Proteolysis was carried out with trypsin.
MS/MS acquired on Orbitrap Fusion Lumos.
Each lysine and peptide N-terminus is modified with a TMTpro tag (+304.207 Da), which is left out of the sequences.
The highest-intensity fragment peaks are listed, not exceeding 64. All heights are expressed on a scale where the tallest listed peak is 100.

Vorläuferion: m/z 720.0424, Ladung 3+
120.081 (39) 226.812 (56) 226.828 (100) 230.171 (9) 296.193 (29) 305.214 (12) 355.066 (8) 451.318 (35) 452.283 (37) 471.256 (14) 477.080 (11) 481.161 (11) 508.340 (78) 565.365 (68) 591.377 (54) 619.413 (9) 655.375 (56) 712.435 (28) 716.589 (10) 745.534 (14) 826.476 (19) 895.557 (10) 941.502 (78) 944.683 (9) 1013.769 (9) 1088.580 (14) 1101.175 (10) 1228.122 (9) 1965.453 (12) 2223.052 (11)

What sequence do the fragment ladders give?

Since the precursor at m/z 720.0424 has charge 3+, its neutral mass is 2157.105 Da.

y ladder, starting at 19.018 for water plus a proton, read from the C-terminus:
y1 451.318: +432.300 = K(+304.21)
y2 508.340: +57.022 = G
y3 655.375: +147.035 = M(+15.99)
Step from the last y ion to MH+: 1502.74 = residues not identified by this step

b series | from N-terminus | start H+ (1.007):
b1 452.283: +451.276 = F with the terminal +304.21
b2 565.365: +113.082 = L/I
b3 712.435: +147.070 = F
b4 826.476: +114.041 = N
b5 941.502: +115.026 = D
b6 1088.580: +147.078 = F

Across the two ladders, b 1088.580 to the complement of y 655.375: 415.16 = residues not identified by this step

These steps get as far as FLFNDF(415.16 Da)M(+15.99)GK, leaving the gaps open. L stands for leucine or isoleucine, which have the same mass.

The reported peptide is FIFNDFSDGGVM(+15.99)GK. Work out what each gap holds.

The gap of 415.16 is SDGGV, calculated 415.170.
Whole peptide: calculated 2157.106 Da, measured 2157.105.

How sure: confident
Fragment assignments: imm(F) (120.081), tag ion (305.214), y1 (451.318), b1 (452.283), y2 (508.340), b2 (565.365), y3-CH4SO (591.377), y3 (655.375), b3 (712.435), b4 (826.476), b5 (941.502), b6 (1088.580)